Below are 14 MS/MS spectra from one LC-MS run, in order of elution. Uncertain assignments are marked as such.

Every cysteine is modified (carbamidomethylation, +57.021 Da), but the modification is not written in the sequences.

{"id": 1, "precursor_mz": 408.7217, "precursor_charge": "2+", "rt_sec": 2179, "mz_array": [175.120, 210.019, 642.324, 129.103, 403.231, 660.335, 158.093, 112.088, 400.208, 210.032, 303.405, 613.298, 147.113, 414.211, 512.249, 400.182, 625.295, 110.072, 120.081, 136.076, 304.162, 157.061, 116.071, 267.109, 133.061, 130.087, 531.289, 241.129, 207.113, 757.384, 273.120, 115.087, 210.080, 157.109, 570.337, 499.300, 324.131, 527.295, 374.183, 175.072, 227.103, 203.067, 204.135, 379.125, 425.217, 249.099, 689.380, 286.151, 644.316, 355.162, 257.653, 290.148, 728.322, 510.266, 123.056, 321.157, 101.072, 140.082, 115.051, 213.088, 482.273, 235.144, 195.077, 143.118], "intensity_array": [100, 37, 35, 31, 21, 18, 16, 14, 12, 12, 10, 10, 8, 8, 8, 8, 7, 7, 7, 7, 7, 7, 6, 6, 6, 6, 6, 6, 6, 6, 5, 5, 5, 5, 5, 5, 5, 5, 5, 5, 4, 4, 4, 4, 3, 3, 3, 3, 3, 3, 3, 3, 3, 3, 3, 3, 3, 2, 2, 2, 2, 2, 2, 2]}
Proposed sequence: REAGVER
Conf.: 0.95
Alternative assignments: none close
Mods: none
Matched intensity: 45%
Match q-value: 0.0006
Observed mass: 815.429 Da
Termini: one end was not made by the enzyme
Ions assigned: {"y1": 175.12, "b6": 642.32, "y3": 403.23, "y6": 660.34, "y1-NH3": 158.09, "Imm-R-NH3": 112.09, "parent-NH3 2+": 400.21, "b4": 414.21, "b6-NH3": 625.30, "y2": 304.16, "y5": 531.29, "y1-H2O": 157.11, "b2": 286.15}

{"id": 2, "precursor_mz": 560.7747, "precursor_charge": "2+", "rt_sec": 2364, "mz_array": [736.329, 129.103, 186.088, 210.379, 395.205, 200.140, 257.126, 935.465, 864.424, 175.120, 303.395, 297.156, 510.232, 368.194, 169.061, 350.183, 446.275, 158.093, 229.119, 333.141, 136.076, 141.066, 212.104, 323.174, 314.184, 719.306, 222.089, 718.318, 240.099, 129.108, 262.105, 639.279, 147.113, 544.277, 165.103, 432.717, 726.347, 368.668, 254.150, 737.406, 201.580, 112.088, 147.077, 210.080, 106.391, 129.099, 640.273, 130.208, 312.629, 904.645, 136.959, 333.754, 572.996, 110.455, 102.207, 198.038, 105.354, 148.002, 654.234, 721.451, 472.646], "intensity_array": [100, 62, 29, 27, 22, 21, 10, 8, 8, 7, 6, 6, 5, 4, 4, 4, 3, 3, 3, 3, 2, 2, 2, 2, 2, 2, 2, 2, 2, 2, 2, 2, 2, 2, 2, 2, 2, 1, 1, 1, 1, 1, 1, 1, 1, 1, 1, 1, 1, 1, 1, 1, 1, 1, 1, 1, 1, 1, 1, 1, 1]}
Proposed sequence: ANAKPEDGYR
Conf.: 0.99
Alternative assignments: none close
Mods: none
Matched intensity: 62%
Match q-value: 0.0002
Observed mass: 1119.535 Da
Termini: one end was not made by the enzyme
Ions assigned: {"y6": 736.33, "b2": 186.09, "y3": 395.21, "internal AK": 200.14, "b3": 257.13, "y8": 935.47, "y7": 864.42, "y1": 175.12, "b6-H2O 2+": 297.16, "y4": 510.23, "b4-NH3": 368.19, "b2-NH3": 169.06, "a2": 158.09, "Imm-Y": 136.08, "internal NAK": 314.18, "y6-NH3": 719.31, "y6-H2O": 718.32, "b3-NH3": 240.10, "y5": 639.28, "y7 2+": 432.72, "b7": 726.35, "y6 2+": 368.67, "Imm-R-NH3": 112.09}

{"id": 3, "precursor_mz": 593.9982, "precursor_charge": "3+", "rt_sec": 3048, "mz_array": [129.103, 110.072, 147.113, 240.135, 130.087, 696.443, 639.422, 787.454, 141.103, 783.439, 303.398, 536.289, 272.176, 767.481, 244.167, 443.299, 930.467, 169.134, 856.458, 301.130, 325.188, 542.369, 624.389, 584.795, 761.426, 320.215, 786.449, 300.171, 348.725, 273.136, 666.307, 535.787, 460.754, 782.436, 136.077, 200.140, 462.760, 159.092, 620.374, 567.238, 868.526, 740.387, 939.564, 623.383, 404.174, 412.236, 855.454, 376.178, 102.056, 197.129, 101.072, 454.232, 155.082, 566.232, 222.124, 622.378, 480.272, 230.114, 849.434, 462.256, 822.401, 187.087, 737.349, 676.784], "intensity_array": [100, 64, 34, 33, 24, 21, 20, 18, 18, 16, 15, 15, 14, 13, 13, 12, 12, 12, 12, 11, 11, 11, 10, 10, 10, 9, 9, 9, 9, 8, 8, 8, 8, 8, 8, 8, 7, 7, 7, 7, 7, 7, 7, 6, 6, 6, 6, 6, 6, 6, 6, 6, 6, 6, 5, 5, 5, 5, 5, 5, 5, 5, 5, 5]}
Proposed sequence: EKPVQEEATAGPVAKPK picked at isotope +1
Conf.: 0.99
Alternative assignments: none close
Mods: none
Matched intensity: 46%
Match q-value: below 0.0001
Observed mass: 1778.973 Da (M+1 peak)
Ions assigned: {"y1-H2O": 129.10, "y1": 147.11, "b2-H2O": 240.14, "y1-NH3": 130.09, "y7": 696.44, "y6": 639.42, "y8": 767.48, "y2": 244.17, "y4": 443.30, "internal PVQ": 325.19, "y5": 542.37, "y15 2+": 761.43, "y6 2+": 320.22, "y7 2+": 348.73, "y9": 868.53, "y10": 939.56, "a1": 102.06, "Imm-Q": 101.07, "internal PVQE": 454.23, "internal TAG": 230.11, "b7-H2O": 822.40}

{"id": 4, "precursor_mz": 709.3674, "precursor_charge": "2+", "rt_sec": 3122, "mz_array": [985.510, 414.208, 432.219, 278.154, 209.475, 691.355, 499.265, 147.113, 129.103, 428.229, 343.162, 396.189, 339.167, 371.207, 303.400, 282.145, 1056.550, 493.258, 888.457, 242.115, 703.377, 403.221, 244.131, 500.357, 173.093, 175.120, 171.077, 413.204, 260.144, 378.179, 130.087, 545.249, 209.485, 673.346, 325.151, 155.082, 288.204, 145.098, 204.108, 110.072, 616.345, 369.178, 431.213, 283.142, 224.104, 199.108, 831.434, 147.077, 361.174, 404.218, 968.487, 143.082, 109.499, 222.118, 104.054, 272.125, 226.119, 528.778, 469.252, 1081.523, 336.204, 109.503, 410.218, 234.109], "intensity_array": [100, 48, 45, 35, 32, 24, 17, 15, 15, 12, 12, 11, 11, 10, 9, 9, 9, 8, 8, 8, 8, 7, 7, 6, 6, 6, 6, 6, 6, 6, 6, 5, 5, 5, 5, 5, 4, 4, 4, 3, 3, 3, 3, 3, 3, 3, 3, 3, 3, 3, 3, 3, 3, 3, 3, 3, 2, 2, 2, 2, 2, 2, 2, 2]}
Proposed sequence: ATSTAPGQSAQEIR picked at isotope +1
Conf.: 0.90
Alternative assignments: none close
Mods: none
Matched intensity: 33%
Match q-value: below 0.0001
Observed mass: 1416.720 Da (M+1 peak)
Ions assigned: {"y9": 985.51, "b4-H2O": 343.16, "y10": 1056.55, "y9 2+": 493.26, "y8": 888.46, "b3-H2O": 242.12, "y6": 703.38, "b2": 173.09, "y1": 175.12, "y13 2+": 673.35, "b2-H2O": 155.08, "y2": 288.20, "a2": 145.10, "y5": 616.35, "internal PGQ": 283.14, "y7": 831.43, "b4": 361.17, "y9-NH3": 968.49, "internal APG": 226.12, "y10 2+": 528.78}

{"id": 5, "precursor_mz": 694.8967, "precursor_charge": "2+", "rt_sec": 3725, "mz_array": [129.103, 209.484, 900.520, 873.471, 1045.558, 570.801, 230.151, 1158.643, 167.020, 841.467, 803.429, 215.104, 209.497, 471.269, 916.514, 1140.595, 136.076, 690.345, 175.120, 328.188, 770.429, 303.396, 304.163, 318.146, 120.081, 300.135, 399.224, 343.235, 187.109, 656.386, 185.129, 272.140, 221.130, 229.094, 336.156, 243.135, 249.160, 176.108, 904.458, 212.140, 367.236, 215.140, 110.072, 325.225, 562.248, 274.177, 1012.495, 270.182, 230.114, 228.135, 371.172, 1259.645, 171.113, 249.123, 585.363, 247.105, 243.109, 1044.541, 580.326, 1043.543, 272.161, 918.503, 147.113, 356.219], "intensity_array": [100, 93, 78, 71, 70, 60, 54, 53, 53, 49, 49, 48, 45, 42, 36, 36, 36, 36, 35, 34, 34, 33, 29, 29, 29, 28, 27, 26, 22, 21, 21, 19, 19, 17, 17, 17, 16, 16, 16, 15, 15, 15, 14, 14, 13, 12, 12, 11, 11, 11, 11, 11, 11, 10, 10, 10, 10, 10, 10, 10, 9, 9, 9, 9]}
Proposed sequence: TKIEIIKEEER picked at isotope +1
Conf.: 0.99
Alternative assignments: none close
Mods: none
Matched intensity: 25%
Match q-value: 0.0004
Observed mass: 1387.779 Da (M+1 peak)
Ions assigned: {"y8": 1045.56, "b2": 230.15, "y9": 1158.64, "y6": 803.43, "y7": 916.51, "y5": 690.35, "y1": 175.12, "y2": 304.16, "b3": 343.24, "b2-H2O": 212.14, "b3-H2O": 325.23, "y4": 562.25, "b5": 585.36, "internal IEI": 356.22}

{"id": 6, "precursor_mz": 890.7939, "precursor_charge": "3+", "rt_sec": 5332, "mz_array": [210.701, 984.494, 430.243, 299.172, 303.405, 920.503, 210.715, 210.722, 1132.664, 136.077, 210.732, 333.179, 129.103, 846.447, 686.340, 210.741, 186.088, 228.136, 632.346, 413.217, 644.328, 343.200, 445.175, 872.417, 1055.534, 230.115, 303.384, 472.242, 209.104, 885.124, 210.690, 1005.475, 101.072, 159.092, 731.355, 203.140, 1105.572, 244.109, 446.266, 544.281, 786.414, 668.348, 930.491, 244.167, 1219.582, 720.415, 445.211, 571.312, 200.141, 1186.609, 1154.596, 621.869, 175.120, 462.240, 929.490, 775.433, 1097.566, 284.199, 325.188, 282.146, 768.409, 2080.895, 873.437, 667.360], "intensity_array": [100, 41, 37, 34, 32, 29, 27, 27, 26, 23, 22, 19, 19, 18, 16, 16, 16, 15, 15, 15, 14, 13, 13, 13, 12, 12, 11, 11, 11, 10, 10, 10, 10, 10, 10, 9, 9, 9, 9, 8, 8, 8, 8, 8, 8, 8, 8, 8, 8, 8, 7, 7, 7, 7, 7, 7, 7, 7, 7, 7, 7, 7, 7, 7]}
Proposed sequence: QGIYVNTEGRPQQTLPGVSPPGM(ox)AR picked at isotope +1
Conf.: 0.50
Alternative assignments: QGIYVN(deam)TEGRPQQTLPGVSPPGM(ox)AR (0.15); QGIYVNTEGRPQ(deam)QTLPGVSPPGM(ox)AR (0.10); QGIYVNTEGRPQQ(deam)TLPGVSPPGM(ox)AR (0.05)
Observed mass: 2669.360 Da (M+1 peak)
Ions assigned (best match): {"y10": 984.49, "b3": 299.17, "y10-CH4SO": 920.50, "Imm-Y": 136.08, "b2": 186.09, "y6": 644.33, "internal QTL": 343.20, "a1": 101.07, "y7": 731.36, "b5-NH3": 544.28, "b4-NH3": 445.21, "y1": 175.12, "b4": 462.24, "y11": 1097.57, "internal QTL-H2O": 325.19, "b3-NH3": 282.15, "y7-CH4SO": 667.36}

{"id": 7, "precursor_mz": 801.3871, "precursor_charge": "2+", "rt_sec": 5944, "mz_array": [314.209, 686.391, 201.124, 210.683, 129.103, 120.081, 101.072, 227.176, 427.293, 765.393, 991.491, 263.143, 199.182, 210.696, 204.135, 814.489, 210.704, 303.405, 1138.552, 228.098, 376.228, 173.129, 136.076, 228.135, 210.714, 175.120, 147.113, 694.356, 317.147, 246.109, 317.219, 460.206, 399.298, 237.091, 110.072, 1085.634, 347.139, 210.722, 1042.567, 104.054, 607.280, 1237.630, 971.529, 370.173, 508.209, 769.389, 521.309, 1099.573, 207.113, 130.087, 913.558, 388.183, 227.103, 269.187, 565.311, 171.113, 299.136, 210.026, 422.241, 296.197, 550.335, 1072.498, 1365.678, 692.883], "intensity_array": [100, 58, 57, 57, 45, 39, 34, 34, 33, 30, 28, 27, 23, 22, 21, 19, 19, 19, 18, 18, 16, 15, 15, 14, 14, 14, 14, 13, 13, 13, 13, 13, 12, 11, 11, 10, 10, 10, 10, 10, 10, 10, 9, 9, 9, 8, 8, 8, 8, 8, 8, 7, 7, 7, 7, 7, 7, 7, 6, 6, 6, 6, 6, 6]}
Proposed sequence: TAAIHAEAPEFVQMS
Conf.: 0.90
Alternative assignments: none close
Mods: none
Matched intensity: 20%
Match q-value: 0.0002
Observed mass: 1600.760 Da
Termini: one end was not made by the enzyme
Ions assigned: {"Imm-F": 120.08, "Imm-Q": 101.07, "b8": 765.39, "b10": 991.49, "b11": 1138.55, "b7": 694.36, "y2": 237.09, "Imm-H": 110.07, "y3-H2O": 347.14, "Imm-M": 104.05, "b12": 1237.63, "b6": 565.31, "b13": 1365.68}

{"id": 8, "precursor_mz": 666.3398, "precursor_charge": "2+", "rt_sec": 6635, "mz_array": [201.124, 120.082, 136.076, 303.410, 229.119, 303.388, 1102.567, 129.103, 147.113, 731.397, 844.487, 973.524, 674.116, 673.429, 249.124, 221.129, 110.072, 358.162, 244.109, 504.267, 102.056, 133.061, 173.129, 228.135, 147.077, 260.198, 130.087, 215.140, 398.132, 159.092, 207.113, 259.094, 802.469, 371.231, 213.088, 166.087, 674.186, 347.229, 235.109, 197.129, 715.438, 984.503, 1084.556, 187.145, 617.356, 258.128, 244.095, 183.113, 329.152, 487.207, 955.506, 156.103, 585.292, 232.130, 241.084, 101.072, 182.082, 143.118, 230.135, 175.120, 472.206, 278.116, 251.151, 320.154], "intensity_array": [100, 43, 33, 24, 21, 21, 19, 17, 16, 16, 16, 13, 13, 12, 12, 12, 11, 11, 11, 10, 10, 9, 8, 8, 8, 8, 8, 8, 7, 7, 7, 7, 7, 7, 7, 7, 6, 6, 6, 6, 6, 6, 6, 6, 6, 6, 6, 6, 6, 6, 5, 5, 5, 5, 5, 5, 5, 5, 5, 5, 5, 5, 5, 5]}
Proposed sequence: DIEELNLDEIK picked at isotope +1
Conf.: 0.90
Alternative assignments: none close
Mods: none
Matched intensity: 42%
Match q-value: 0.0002
Observed mass: 1330.665 Da (M+1 peak)
Ions assigned: {"a2": 201.12, "b2": 229.12, "y9": 1102.57, "y1-H2O": 129.10, "y1": 147.11, "y6": 731.40, "y7": 844.49, "y8": 973.52, "b3": 358.16, "y4": 504.27, "Imm-E": 102.06, "y2": 260.20, "y1-NH3": 130.09, "y3-H2O": 371.23, "y9-H2O": 1084.56, "y5": 617.36, "b4": 487.21, "y8-H2O": 955.51, "internal NLDE": 472.21}

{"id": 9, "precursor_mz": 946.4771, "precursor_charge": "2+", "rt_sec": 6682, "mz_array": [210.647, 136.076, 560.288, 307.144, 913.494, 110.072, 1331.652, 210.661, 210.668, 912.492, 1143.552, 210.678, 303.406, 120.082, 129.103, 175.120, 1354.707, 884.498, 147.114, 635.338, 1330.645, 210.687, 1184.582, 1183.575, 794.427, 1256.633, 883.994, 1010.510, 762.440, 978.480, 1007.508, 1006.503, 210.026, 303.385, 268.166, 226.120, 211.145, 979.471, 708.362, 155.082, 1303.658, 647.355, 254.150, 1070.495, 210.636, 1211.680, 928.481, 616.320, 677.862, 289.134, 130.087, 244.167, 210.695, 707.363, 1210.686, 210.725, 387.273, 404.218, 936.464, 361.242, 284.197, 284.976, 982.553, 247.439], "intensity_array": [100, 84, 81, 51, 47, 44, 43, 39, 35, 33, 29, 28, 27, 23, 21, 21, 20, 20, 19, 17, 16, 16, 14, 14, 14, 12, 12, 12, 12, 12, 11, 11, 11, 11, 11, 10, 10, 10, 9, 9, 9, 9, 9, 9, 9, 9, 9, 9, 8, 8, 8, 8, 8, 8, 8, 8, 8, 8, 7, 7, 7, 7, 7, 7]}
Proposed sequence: ASYTNPLHADLFPGVCK picked at isotope +2
Conf.: 0.99
Alternative assignments: none close
Mods: only the fixed ones
Matched intensity: 45%
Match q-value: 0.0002
Observed mass: 1890.940 Da (M+2 peak)
Ions assigned: {"Imm-Y": 136.08, "y5": 560.29, "y2": 307.14, "Imm-H": 110.07, "b12 13C": 1331.65, "y10": 1143.55, "Imm-F": 120.08, "y1-H2O": 129.10, "y1": 147.11, "b12": 1330.65, "b11 13C": 1184.58, "b11": 1183.58, "y11": 1256.63, "y9 13C": 1007.51, "y9": 1006.50, "y6 13C": 708.36, "internal PLHADL": 647.36, "internal PGV": 254.15, "b10": 1070.50, "y2-H2O": 289.13, "y1-NH3": 130.09, "y6": 707.36, "parent-H2O 2+": 936.46}

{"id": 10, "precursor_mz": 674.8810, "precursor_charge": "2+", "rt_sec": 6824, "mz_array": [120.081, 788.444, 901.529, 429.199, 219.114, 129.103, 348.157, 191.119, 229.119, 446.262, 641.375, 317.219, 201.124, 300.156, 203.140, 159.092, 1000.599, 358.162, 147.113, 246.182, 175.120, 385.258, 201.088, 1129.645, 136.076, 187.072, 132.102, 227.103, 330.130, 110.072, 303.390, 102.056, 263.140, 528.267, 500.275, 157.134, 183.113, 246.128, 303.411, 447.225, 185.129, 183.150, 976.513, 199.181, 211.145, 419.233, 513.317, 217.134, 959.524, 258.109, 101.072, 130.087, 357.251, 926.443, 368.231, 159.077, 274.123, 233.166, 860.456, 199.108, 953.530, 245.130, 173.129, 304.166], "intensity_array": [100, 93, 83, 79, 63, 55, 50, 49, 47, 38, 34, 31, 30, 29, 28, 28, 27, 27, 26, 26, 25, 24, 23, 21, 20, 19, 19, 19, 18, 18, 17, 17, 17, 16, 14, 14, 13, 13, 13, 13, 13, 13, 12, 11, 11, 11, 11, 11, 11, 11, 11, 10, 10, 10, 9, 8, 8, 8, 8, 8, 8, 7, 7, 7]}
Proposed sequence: FAEVLFQQPIR picked at isotope +1
Conf.: 0.99
Alternative assignments: none close
Mods: none
Matched intensity: 44%
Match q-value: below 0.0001
Observed mass: 1347.747 Da (M+1 peak)
Ions assigned: {"Imm-F": 120.08, "y6": 788.44, "y7": 901.53, "b2": 219.11, "b3": 348.16, "a2": 191.12, "y5": 641.38, "internal AEV": 300.16, "y8": 1000.60, "y1": 175.12, "y3": 385.26, "y9": 1129.65, "Imm-E": 102.06, "b4": 447.23, "a4": 419.23, "y4": 513.32, "Imm-Q": 101.07, "y3-NH3": 368.23}

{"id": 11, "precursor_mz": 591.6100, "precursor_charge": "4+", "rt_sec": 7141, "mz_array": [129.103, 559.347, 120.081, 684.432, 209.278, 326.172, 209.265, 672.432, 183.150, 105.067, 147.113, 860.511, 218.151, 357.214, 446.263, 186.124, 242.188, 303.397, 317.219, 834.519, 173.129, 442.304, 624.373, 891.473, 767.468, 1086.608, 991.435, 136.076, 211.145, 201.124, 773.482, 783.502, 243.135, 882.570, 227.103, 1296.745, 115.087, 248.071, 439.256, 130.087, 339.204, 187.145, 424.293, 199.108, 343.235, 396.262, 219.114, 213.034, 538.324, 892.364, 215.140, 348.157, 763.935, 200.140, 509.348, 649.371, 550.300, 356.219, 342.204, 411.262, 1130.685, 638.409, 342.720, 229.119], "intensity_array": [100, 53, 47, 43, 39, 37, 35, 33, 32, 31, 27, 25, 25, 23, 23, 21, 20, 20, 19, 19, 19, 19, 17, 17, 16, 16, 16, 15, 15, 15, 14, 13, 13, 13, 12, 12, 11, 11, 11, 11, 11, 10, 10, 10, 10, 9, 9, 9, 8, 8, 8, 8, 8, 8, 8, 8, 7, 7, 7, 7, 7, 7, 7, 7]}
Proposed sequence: IKTVPLDIGKPIPESTLLEVAK picked at isotope +2
Conf.: 0.99
Alternative assignments: none close
Mods: none
Matched intensity: 48%
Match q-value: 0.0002
Observed mass: 2362.411 Da (M+2 peak)
Ions assigned: {"y1-H2O": 129.10, "y5": 559.35, "internal PLD": 326.17, "y6": 672.43, "y1": 147.11, "y8": 860.51, "y2": 218.15, "y4": 446.26, "b2": 242.19, "y3": 317.22, "b4": 442.30, "internal PLDIGK": 624.37, "b7": 767.47, "y10": 1086.61, "y2-NH3": 201.12, "y7": 773.48, "y12": 1296.75, "internal PLDI": 439.26, "y1-NH3": 130.09, "b4-H2O": 424.29, "b3": 343.24, "internal IGKP": 396.26, "y2-H2O": 200.14, "internal LLE": 356.22, "internal LDI": 342.20, "internal TVPL": 411.26, "b12 2+": 638.41}

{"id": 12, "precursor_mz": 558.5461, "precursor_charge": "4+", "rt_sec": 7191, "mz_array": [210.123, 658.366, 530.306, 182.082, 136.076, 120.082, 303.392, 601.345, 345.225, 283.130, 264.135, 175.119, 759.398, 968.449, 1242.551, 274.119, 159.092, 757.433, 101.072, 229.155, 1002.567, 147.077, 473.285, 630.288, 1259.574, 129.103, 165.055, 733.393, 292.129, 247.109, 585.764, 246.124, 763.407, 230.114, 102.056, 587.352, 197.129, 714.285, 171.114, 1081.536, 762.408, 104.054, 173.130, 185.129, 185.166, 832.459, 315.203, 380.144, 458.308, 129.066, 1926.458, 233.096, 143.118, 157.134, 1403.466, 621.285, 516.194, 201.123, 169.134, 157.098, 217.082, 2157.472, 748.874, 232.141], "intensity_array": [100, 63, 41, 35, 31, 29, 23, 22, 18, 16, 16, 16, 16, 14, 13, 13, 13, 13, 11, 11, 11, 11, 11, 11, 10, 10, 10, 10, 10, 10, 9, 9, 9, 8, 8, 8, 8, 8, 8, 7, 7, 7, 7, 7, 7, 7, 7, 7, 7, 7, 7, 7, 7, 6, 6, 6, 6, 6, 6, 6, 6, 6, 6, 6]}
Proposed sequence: QYPVVDHAYDAIVVGAGGAGLR picked at isotope +3
Conf.: 0.90
Alternative assignments: none close
Mods: none
Matched intensity: 37%
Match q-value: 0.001
Observed mass: 2230.155 Da (M+3 peak)
Ions assigned: {"y8": 658.37, "y6": 530.31, "Imm-Y": 136.08, "y7": 601.35, "y3": 345.23, "a2": 264.14, "y1": 175.12, "b11-NH3": 1242.55, "b2-H2O": 274.12, "y9": 757.43, "a1": 101.07, "y5": 473.29, "b11 2+": 630.29, "b11": 1259.57, "b2": 292.13, "b10-H2O 2+": 585.76, "b11-H2O 2+": 621.29}

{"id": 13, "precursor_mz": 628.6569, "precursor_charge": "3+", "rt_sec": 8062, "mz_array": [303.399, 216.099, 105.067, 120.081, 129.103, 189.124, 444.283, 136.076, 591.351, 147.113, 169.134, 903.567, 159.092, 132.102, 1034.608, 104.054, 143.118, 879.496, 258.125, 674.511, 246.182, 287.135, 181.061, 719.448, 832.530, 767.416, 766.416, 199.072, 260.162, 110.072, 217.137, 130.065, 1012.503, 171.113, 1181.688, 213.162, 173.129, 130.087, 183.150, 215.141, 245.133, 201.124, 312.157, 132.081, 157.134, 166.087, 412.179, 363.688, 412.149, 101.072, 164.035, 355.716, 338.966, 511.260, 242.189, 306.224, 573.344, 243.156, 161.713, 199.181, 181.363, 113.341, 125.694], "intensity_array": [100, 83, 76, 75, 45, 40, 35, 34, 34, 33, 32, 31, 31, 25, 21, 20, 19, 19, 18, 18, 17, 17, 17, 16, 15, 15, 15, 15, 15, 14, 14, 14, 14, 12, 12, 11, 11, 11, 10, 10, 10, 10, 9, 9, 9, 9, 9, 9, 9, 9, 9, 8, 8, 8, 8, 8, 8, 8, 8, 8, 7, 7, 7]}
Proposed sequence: SQAWDNFMALKFPTVK picked at isotope +1
Conf.: 0.90
Alternative assignments: SQAWDN(deam)FMALKFPTVK (0.10)
Mods: none
Matched intensity: 42%
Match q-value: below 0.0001
Observed mass: 1882.949 Da (M+1 peak)
Ions assigned (best match): {"b2": 216.10, "Imm-F": 120.08, "y1-H2O": 129.10, "y4": 444.28, "y5": 591.35, "y1": 147.11, "y8": 903.57, "Imm-W": 159.09, "y9": 1034.61, "Imm-M": 104.05, "y2": 246.18, "b3": 287.14, "y6": 719.45, "y7": 832.53, "b2-NH3": 199.07, "y10": 1181.69, "y1-NH3": 130.09, "Imm-Q": 101.07, "y5-H2O": 573.34}

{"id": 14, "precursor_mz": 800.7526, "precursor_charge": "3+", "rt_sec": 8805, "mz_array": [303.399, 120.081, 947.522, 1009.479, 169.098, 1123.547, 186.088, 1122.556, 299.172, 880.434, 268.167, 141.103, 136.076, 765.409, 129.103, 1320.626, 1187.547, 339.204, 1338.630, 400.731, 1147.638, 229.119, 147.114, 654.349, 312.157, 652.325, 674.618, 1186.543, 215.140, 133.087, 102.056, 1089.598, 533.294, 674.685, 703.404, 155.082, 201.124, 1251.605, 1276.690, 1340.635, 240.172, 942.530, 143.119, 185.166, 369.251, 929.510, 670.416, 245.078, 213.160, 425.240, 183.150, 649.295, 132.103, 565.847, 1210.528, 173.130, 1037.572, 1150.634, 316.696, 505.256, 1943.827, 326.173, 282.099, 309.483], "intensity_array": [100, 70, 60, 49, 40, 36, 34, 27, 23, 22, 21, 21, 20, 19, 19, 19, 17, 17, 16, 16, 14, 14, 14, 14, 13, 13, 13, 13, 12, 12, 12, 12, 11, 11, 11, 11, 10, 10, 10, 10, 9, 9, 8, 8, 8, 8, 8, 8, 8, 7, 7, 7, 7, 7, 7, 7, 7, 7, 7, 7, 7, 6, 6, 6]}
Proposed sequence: ARNYFIDEIESIFPGLSLADK picked at isotope +2
Conf.: 0.99
Alternative assignments: none close
Mods: none
Matched intensity: 44%
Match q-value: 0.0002
Observed mass: 2399.236 Da (M+2 peak)
Ions assigned: {"Imm-F": 120.08, "y9": 947.52, "b8": 1009.48, "b9": 1122.56, "b7": 880.43, "internal PGL": 268.17, "Imm-Y": 136.08, "b6": 765.41, "y1-H2O": 129.10, "b11-H2O": 1320.63, "b11": 1338.63, "y8 2+": 400.73, "y11": 1147.64, "y1": 147.11, "b5": 652.33, "Imm-E": 102.06, "y5": 533.29, "y7": 703.40, "b10": 1251.61, "y12": 1276.69, "y9-H2O": 929.51, "b4": 505.26}

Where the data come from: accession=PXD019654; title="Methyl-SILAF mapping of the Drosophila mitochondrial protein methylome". The analysed material came from Drosophila melanogaster. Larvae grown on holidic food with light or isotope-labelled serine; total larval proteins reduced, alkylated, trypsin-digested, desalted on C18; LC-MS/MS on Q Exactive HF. The proteins had been digested by trypsin. Method used for fragmentation: HCD.